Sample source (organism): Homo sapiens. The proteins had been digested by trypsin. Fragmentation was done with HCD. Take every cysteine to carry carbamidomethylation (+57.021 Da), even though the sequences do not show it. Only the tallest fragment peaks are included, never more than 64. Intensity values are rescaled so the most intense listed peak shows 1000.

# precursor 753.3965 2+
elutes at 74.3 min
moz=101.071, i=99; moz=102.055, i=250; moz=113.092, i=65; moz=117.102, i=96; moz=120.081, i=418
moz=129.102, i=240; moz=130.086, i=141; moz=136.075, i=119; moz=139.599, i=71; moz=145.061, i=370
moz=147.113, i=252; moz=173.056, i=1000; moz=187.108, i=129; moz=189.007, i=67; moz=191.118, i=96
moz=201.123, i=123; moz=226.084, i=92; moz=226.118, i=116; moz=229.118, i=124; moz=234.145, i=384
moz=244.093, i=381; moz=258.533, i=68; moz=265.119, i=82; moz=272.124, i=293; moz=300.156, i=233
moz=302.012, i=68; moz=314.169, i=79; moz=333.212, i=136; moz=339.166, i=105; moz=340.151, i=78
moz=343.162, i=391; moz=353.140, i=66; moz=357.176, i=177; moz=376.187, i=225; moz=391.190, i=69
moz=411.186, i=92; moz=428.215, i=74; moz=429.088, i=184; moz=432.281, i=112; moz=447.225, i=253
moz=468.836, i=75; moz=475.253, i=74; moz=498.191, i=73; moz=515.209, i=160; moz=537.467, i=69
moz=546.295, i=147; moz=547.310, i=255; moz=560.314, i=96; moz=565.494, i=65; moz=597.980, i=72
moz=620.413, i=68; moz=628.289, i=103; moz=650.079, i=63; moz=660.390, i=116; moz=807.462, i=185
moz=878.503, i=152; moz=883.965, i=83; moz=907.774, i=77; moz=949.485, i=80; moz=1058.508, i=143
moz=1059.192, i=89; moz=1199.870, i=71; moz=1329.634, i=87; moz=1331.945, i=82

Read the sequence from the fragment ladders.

The precursor's neutral mass is 1504.778 Da, given m/z 753.3965 and charge 2+.

y series (read from the C-terminus; start 19.018, water plus a proton):
y1 147.113: +128.095 = K
y2 234.145: +87.032 = S
y3 333.212: +99.067 = V
y4 432.281: +99.069 = V
y5 547.310: +115.029 = D
y6 660.390: +113.080 = L/I
y7 807.462: +147.072 = F
y8 878.503: +71.041 = A
The whole peptide (MH+) lies 627.28 above the last y ion, matching unidentified residues

We read the b series from the N-terminus, starting from a proton (1.007):
b 173.056: +172.049 = a gap (could be D + G, in either order)
b 272.124: +99.068 = V
b 515.209: +243.085 = a gap (could be D + Q, or E + N, or G + W, in either order)
b 628.289: +113.080 = L/I

These singly charged ions give only part of the sequence: [172.049]V[243.085]LAFLDVVSK. Any L could be I.

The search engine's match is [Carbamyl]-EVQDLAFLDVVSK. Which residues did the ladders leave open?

- [Carbamyl]-E: calculated 172.048, observed 172.049
- QD: calculated 243.086, observed 243.085
Its calculated mass is 1504.777 Da, and the precursor gives 1504.778.

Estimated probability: 99%
Interpreted peaks: imm Q at 101.07; imm E at 102.06; imm F at 120.08; y1-H2O at 129.10; y1-NH3 at 130.09; a1 at 145.06; y1 at 147.11; b1 at 173.06; int(VS) at 187.11; int(DL-CO) at 201.12; int(DL) at 229.12; y2 at 234.15; int(QD) at 244.09; b2 at 272.12; int(DLA) at 300.16; int(DVV) at 314.17; y3 at 333.21; int(VQD) at 343.16; int(QDL) at 357.18; int(FLD) at 376.19; int(QDLA) at 428.22; y4 at 432.28; int(DLAF) at 447.23; int(FLDV) at 475.25; b4 at 515.21; y5 at 547.31; b5 at 628.29; y6 at 660.39; y7 at 807.46; y8 at 878.50